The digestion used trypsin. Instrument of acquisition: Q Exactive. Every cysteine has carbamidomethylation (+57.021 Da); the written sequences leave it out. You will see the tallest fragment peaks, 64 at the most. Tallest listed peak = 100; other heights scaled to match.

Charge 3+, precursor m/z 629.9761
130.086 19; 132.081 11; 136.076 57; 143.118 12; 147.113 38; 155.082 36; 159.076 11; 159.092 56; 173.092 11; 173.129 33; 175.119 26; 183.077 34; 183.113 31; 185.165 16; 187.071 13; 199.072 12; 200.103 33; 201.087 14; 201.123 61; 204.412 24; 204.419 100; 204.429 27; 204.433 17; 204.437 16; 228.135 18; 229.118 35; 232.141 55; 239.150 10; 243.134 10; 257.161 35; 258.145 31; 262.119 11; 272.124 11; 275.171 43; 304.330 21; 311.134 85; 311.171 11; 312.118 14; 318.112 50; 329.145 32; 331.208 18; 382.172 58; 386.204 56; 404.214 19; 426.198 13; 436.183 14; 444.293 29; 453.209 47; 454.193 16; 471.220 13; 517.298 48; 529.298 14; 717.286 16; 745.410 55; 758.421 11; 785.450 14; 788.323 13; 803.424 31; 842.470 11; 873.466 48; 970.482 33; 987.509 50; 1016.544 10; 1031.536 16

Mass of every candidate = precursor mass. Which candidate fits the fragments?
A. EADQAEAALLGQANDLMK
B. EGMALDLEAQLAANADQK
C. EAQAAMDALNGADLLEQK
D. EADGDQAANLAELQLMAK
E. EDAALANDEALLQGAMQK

Option C: EAQAAMDALNGADLLEQK.

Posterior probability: 99%
Ion assignments:
130.086 y1-NH3
147.113 y1
159.076 internal DA-CO
173.092 a2
183.077 b2-H2O
187.071 internal DA
200.103 internal AQ
201.087 b2
201.123 internal DL-CO
228.135 internal LN
229.118 internal DL
243.134 internal LE
257.161 y2-H2O
258.145 y2-NH3
275.171 y2
311.134 b3-H2O
312.118 b3-NH3
318.112 internal AMD
329.145 b3
382.172 b4-H2O
386.204 y3-H2O
404.214 y3
453.209 b5-H2O
454.193 b5-NH3
471.220 b5
517.298 y4
717.286 b7
745.410 y6
788.323 b8
873.466 y8
970.482 y9-NH3
987.509 y9